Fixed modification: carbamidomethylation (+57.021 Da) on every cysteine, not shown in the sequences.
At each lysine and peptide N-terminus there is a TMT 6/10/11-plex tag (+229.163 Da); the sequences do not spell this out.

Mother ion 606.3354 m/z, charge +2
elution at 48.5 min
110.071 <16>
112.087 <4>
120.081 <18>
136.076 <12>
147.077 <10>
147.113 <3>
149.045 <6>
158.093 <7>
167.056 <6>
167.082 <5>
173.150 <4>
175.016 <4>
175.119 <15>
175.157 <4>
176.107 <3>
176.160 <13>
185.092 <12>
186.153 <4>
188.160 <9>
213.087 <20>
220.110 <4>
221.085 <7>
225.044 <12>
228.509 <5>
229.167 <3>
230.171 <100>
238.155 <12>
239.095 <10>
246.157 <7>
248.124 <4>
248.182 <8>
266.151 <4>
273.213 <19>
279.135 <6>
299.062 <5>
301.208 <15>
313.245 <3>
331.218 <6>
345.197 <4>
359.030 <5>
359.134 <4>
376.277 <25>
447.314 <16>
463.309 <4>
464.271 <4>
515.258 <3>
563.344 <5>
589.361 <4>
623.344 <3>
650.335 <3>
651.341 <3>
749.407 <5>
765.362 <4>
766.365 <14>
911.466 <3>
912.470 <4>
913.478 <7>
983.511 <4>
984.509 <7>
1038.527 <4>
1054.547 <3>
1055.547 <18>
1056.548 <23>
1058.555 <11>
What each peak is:
mz,ion
376.277,y1 +K
447.314,y2 +A
911.466,y6
301.208,b1 +A
464.271,b2 +Y
650.335,b4 +GE
765.362,b5 +D
273.213,a1
136.076,immonium Y
230.171,intact tag
Peptide matches: {"AYGEDAK": "good"}
Mods: only the fixed ones | Cleavages seen: 5 of 6 | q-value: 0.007 | Observed mass: 1210.656 Da | Order taken from the database: G3-E4

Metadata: Species of origin: Saccharomyces cerevisiae. The study asks which nuclear proteins change in abundance in the earliest stages of replicative aging in budding yeast. Nuclei from young daughter cells (about 0-2 generations) and moderately aged mother cells (about 6-7 generations) from mini-chemostat aging devices were compared by TMT proteomics, with 5 biological replicates per group multiplexed together. Sample conditions: strain: BY4743 (diploid); material: isolated nuclei. Digestion of the proteins employed trypsin. The mass spectrometer was Q Exactive.